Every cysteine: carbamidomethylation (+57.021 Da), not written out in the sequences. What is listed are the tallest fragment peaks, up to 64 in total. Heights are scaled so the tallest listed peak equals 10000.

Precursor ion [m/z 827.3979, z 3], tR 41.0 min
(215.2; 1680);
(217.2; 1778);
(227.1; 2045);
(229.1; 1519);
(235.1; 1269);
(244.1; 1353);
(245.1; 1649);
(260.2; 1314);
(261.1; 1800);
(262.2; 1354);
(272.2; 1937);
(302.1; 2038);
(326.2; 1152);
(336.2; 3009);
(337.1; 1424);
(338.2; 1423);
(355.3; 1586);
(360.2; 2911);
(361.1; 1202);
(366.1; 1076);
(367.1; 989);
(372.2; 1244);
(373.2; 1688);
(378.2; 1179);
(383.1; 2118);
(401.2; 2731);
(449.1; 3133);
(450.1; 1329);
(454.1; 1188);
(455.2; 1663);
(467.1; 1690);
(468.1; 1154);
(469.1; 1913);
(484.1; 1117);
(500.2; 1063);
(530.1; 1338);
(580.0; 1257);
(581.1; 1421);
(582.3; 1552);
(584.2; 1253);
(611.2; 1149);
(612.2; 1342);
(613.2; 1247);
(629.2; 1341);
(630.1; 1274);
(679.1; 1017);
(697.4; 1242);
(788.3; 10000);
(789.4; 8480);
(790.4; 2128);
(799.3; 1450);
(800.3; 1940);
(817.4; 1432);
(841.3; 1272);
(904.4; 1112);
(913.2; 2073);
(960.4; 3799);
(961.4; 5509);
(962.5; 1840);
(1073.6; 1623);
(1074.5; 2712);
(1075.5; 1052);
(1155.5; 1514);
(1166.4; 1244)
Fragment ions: y2+ (260.2), y10+ (1166.4), b2+ (217.2), b8+ (800.3), y7+ or y15++ (841.3)
Possible sequences:
1. TDGSGLRIDVDANPEVYSESDIK [low, 50%]
2. none of these [low, 50%]

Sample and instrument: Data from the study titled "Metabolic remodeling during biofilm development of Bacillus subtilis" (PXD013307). Sample: Bacillus subtilis subsp. subtilis NCIB 3610 = ATCC 6051 = DSM 10. The proteins were cleaved with trypsin. Method used for fragmentation: HCD. MS2 resolution: low (0.5 m/z tolerance).